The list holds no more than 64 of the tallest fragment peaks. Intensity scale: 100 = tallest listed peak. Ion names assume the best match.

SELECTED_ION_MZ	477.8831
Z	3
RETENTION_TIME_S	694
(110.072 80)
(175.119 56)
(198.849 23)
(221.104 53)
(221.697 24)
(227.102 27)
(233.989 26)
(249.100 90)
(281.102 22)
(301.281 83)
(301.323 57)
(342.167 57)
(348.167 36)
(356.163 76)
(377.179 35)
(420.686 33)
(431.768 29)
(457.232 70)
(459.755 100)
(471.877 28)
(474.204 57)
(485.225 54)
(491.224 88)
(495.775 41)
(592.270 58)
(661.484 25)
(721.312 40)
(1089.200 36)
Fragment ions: 110.072 imm. H; 175.119 y1; 221.104 a2; 227.102 internal PE; 249.100 b2; 348.167 b3; 356.163 b6++; 377.179 y3; 420.686 b7++; 457.232 a4; 471.877 precursor-H2O+++; 474.204 y9++; 485.225 b4; 491.224 y5; 592.270 y6; 721.312 y7
Leading candidate: [Gln->pyro-Glu]-QHVHPEETGGSDR
Chance of being right: 99%
Modified residues: cyclisation to pyroglutamate on the N-terminus
Molecular formula: C58H86N20O23
Share of listed intensity explained: 63%
Backbone bonds with an ion: 8 of 12
Protein: Ribonuclease 4 (RNASE4, P34096)
Neutral mass: 1430.627 Da
Order taken from the database: Q1-H2, P5-E6, S11-D12

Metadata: In terms of species, the sample is from Homo sapiens. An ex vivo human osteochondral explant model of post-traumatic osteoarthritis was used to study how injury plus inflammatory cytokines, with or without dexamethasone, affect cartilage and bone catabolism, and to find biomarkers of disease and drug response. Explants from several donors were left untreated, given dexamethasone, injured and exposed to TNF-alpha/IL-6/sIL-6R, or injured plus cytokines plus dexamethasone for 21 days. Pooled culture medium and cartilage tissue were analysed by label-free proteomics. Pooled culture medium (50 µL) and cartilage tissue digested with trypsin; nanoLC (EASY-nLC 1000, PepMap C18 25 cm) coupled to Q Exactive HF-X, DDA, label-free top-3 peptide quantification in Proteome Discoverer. Conditions of this sample: material: articular cartilage; clinical group: normal (Collins grade 0-1); treatment: no treatment; time: 21 days culture; medium: low-glucose phenol red-free DMEM. Protein cleavage by trypsin. Instrument: Q Exactive HF-X; fragmentation: HCD.